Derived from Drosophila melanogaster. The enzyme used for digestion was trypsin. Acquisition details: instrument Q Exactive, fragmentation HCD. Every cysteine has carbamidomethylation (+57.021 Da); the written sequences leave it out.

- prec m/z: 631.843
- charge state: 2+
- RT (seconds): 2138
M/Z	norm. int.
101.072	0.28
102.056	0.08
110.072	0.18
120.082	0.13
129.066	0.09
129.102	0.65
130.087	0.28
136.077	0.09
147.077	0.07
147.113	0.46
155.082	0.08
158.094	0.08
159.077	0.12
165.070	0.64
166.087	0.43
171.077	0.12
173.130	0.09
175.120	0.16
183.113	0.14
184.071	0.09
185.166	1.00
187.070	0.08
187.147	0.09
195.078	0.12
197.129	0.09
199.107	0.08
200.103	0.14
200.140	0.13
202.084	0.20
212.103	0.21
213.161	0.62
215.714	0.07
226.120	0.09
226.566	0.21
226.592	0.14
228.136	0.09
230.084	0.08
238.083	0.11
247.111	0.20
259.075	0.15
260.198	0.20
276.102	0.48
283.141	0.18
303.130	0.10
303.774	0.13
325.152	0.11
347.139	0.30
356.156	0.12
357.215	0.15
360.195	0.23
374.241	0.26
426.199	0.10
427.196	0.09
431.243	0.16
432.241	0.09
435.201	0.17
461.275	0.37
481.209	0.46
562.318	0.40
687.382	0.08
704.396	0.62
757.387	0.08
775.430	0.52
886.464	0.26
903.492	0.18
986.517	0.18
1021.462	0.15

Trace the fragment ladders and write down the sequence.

The precursor has m/z 631.843 and charge 2+, which gives a neutral mass of 1261.671 Da.

The y series goes from the C-terminus, and its starting value is water plus a proton (19.018):
y1 147.113: +128.095 = K
y2 260.198: +113.085 = L/I
y3 374.241: +114.043 = N
y4 461.275: +87.034 = S
y5 562.318: +101.043 = T
y7 704.396: +142.078 = perhaps A + A
y8 775.430: +71.034 = A
y9 903.492: +128.062 = Q
Taking the last y ion from MH+ leaves 359.19 = an unassigned stretch

b ions: N-terminus first, starting mass one proton (1.007):
b2 213.161: +212.154 = a gap (could be L/I + V, in either order)
b3 360.195: +147.034 = M(+15.99)

Partial sequence: {212.154}M[+15.9949]QA{142.078}TSNLK. Each L may be isoleucine.

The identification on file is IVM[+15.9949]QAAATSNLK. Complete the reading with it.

Gap 212.154 -> IV (212.152)
Gap 142.078 -> AA (142.074)
The peptide's calculated mass is 1261.670 Da.

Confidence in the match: 99%
What each peak is:
- y(1), 147.113
- y(2), 260.198
- y(3), 374.241
- y(4), 461.275
- y(5), 562.318
- y(7), 704.396
- y(8), 775.430
- y(9), 903.492
- b(2), 213.161
- b(3), 360.195
- y(1)-H2O, 129.102
- y(1)-NH3, 130.087
- y(3)-NH3, 357.215
- y(9)-NH3, 886.464
- a(2), 185.166
- TSN internal, 303.130
- M[+15.9949]QA internal, 347.139
- Imm-Q, 101.072